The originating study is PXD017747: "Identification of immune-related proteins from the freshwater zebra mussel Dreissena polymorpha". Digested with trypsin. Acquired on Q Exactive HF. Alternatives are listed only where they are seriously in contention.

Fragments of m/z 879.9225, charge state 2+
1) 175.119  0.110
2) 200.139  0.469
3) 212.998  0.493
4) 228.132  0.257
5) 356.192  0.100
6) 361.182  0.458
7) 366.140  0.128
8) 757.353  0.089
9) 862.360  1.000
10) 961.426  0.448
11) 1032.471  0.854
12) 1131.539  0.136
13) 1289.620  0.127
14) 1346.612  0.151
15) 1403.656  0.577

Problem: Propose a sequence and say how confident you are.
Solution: NLQGGGTVAVGGGTNDGER (99%)

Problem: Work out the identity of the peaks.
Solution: 175.119 y1, 200.139 a2, 228.132 b2, 356.192 b3, 361.182 y3, 757.353 y17-H2O++, 862.360 y9, 961.426 y10, 1032.471 y11, 1131.539 y12, 1289.620 y14, 1346.612 y15, 1403.656 y16

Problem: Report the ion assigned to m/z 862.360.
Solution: The signal at m/z 862.360 corresponds to y9, namely the last 9 residues (GGGTNDGER), charge 1+.

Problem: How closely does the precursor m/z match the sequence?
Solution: The m/z calculates to 879.9219, so the error is +0.7 ppm.

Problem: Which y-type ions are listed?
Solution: y1, y3, y9, y10, y11, y12, y14, y15 and y16.